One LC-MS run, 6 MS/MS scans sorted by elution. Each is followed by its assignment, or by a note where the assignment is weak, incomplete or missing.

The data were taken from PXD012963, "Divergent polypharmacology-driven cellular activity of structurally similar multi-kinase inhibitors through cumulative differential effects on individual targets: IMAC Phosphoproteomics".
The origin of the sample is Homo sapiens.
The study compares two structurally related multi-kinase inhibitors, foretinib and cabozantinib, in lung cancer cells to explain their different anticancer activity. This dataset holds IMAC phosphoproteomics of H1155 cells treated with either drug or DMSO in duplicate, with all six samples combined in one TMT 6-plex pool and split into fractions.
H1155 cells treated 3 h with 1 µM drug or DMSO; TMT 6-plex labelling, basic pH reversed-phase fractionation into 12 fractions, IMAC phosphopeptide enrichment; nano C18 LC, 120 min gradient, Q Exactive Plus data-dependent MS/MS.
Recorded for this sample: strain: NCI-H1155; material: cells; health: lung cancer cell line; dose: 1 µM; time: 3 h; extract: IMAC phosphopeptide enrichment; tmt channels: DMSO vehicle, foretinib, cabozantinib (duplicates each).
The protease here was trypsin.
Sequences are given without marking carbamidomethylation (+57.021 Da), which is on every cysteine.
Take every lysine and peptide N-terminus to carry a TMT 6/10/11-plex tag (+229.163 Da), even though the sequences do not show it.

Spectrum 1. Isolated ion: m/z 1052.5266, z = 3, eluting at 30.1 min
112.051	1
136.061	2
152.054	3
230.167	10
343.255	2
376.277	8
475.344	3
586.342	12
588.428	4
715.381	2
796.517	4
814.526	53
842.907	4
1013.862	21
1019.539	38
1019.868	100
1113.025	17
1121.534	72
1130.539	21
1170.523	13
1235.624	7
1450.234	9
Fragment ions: {"y1 +K": 376.277, "y2 +V": 475.344, "y3 +I": 588.428, "y5 +PE": 814.526, "b1 +L": 343.255, "b4 +GAD": 586.342, "b5 +E": 715.381, "b20++": 1170.523, "y5-H2O": 796.517, "y21-H3PO4++": 1235.624, "b14-H3PO4++": 842.907, "b20-H3PO4++": 1121.534}
Peptide candidates:
1. LGADES[Phospho]EEEGRRGSLSNAGDPEIVK isolated at M+2 (more likely than not)
2. LGADESEEEGRRGS[Phospho]LSNAGDPEIVK isolated at M+2 (less likely)
The doubt is over which residue is modified.
Protein: Nardilysin (NRDC, O43847)
Measured neutral mass: 3154.558 Da (M+2 peak)

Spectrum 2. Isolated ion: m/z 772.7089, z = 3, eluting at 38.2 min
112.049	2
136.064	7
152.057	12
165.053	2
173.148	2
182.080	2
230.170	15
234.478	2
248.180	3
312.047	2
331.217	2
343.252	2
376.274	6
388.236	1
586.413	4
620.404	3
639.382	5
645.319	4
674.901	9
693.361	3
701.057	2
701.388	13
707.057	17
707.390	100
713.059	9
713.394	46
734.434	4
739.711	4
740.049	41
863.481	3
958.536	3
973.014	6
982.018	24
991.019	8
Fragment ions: {"y1 +K": 376.274, "y5": 734.434, "y6 +E": 863.481, "y8++ +GK": 639.382, "y9++ +A": 674.901, "b1 +T": 331.217, "b2 +G": 388.236, "b5-H3PO4": 645.319, "precursor-H3PO4+++": 739.711, "tag ion": 230.170, "precursor-H3PO4+++ 13C": 740.049}
Peptide candidates:
1. TGMGS[Phospho]GS[Phospho]AGKEGGPFK isolated at M+1 (highly likely)
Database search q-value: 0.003
Protein: C2 domain-containing protein 5 (C2CD5, Q86YS7)
Measured neutral mass: 2315.105 Da (M+1 peak)

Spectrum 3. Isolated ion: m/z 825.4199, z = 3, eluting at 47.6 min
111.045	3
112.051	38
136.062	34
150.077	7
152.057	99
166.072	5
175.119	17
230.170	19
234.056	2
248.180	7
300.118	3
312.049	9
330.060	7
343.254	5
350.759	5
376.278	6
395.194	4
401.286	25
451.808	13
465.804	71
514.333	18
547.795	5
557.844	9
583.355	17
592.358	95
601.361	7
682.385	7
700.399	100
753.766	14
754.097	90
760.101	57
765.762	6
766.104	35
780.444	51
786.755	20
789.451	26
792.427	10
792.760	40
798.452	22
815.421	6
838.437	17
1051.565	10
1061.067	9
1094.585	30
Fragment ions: {"y1 +R": 175.119, "y3 +II": 401.286, "y6 +PSD": 700.399, "y7 +D": 815.421, "b1 +I": 343.254, "b2++ +K": 350.759, "b4++ +TE": 465.804, "b5++ +P": 514.333, "b6++ +S": 557.844, "y6-H2O": 682.385, "y10-H3PO4": 1094.585, "y10-H3PO4++": 547.795, "b7-H3PO4++": 592.358, "b11-H3PO4++": 838.437, "precursor-H3PO4+++": 792.427, "int DPS": 300.118, "tag ion": 230.170, "precursor-H3PO4+++ 13C": 792.760}
Peptide candidates:
1. IKTEPSS[Phospho]PLS[Phospho]DPSDIIR isolated at M+1 (highly likely)
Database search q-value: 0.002
Protein: Zinc finger and BTB domain-containing protein 21 (ZBTB21, Q9ULJ3)
Measured neutral mass: 2473.238 Da (M+1 peak)

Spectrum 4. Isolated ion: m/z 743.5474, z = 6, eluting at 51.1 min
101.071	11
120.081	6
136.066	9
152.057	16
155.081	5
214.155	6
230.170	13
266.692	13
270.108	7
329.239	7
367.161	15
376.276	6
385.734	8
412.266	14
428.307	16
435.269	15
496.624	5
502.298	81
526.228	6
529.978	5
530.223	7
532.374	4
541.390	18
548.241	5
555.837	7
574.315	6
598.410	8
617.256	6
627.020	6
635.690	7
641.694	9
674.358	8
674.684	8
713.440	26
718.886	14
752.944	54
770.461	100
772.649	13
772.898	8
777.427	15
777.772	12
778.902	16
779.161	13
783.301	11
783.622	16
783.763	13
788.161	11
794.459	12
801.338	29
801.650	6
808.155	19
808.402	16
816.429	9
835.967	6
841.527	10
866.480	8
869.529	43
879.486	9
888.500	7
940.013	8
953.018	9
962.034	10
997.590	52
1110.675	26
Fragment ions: {"y1 +K": 376.276, "y2 +R": 532.374, "y2++": 266.692, "y11++": 752.944, "y11+++": 502.298, "y15+++": 674.358, "b1 +V": 329.239, "b2 +V": 428.307, "b3 +L": 541.390, "b4 +G": 598.410, "b5 +D": 713.440, "b6 +G": 770.461, "b7 +V": 869.529, "b8 +Q": 997.590, "b9 +L": 1110.675, "y12-H3PO4++": 794.459, "y14-H3PO4++": 888.500, "y15-H3PO4++": 962.034, "int PG": 155.081, "int PGD": 270.108, "int PPGD": 367.161, "int PPGDY": 530.223, "int PPGDYS": 617.256, "imm. Q": 101.071, "imm. F": 120.081, "tag ion": 230.170}
Peptide candidates:
1. VVLGDGVQLPPGDYSTT[Phospho]PGGTLFSTT[Phospho]PGGTRIIYDRK isolated at M+2 (less likely)
2. VVLGDGVQLPPGDYS[Phospho]TTPGGTLFSTT[Phospho]PGGTRIIYDRK isolated at M+2 (less likely)
3. VVLGDGVQLPPGDY[Phospho]STTPGGTLFSTT[Phospho]PGGTRIIYDRK isolated at M+2 (less likely)
4. VVLGDGVQLPPGDYSTTPGGT[Phospho]LFSTT[Phospho]PGGTRIIYDRK isolated at M+2 (less likely)
The doubt is over which residue is modified.
Measured neutral mass: 4455.241 Da (M+2 peak)

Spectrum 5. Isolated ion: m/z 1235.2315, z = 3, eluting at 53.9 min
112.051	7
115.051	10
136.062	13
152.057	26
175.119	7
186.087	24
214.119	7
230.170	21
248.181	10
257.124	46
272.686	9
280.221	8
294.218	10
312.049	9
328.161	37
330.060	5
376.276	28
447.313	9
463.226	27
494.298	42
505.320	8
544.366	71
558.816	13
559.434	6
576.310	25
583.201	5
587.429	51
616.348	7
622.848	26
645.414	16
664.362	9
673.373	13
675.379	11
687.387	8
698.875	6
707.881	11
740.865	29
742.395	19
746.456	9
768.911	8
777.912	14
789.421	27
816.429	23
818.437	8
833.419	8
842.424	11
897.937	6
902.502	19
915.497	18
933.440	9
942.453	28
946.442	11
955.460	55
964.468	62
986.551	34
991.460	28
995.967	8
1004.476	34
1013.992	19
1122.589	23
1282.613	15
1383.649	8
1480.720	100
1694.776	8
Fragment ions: {"y1 +R": 175.119, "y4 +SNS": 463.226, "y5 +L": 576.310, "y6 +V": 675.379, "y7 +N": 789.421, "y8 +L": 902.502, "y10 +GY": 1122.589, "y11 +C": 1282.613, "y13 +PT": 1480.720, "y13++": 740.865, "b1 +K": 587.429, "b1++": 294.218, "b5++": 494.298, "b6++ +E": 558.816, "b7++ +Q": 622.848, "b8++ +T": 673.373, "b8-H2O++": 664.362, "b9-H3PO4++": 707.881, "a1": 559.434, "tag ion": 230.170}
Peptide candidates:
1. KPSTDEQTS[Phospho]S[Phospho]AEEDVPTCGYLNVLSNSR isolated at M+1 (highly likely)
2. KPSTDEQT[Phospho]SS[Phospho]AEEDVPTCGYLNVLSNSR isolated at M+1 (less likely)
The doubt is over which residue is modified.
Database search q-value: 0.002
Protein: Actin filament-associated protein 1 (AFAP1, Q8N556)
Measured neutral mass: 3702.673 Da (M+1 peak)

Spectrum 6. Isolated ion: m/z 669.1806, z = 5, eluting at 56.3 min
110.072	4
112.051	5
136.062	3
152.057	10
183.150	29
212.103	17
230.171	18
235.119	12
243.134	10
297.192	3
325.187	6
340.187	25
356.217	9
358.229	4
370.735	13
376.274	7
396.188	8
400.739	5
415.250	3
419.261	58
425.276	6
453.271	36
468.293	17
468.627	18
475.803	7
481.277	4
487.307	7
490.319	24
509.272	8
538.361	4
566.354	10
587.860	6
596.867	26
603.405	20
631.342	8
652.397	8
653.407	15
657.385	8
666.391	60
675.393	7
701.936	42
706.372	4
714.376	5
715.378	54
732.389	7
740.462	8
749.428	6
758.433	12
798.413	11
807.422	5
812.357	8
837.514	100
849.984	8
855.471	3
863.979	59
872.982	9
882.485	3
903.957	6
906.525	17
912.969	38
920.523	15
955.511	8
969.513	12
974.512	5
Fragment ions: {"y1 +K": 376.274, "y2 +N": 490.319, "y3 +I": 603.405, "y4 +H": 740.462, "y4++": 370.735, "y5 +P": 837.514, "y5++": 419.261, "y6++ +I": 475.803, "y8++ +EL": 596.867, "y9++ +I": 653.407, "y10++ +P": 701.936, "y10+++": 468.293, "b1 +Q": 358.229, "b2 +G": 415.250, "b8++": 715.378, "b10++ +PS": 807.422, "b12++ +PN": 912.969, "b13++ +I": 969.513, "y8-H2O++": 587.860, "b4-H3PO4": 631.342, "b5-H3PO4": 732.389, "b5-H2O": 812.357, "b7-H3PO4": 974.512, "b8-H3PO4++": 666.391, "b8-H2O++": 706.372, "b10-H3PO4++": 758.433, "b10-H2O++": 798.413, "b12-H3PO4++": 863.979, "b12-H2O++": 903.957, "b13-H3PO4++": 920.523, "int PN": 212.103, "int PH": 235.119, "int IE": 243.134, "int PNI": 325.187, "int PIE": 340.187, "int IEL": 356.217, "int PSPN": 396.188, "int IPIE": 453.271, "int EK": 487.307, "int PSPNI": 509.272, "int PIELI": 566.354, "imm. H": 110.072, "tag ion": 230.171, "y10+++ 13C": 468.627}
Peptide candidates:
1. QGS[Phospho]FTIEKPSPNIPIELIPHINK isolated at M+2 (highly likely)
2. QGSFT[Phospho]IEKPSPNIPIELIPHINK isolated at M+2 (less likely)
The doubt is over which residue is modified.
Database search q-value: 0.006
Protein: Centrosomal protein of 170 kDa (CEP170, Q5SW79)
Measured neutral mass: 3340.867 Da (M+2 peak)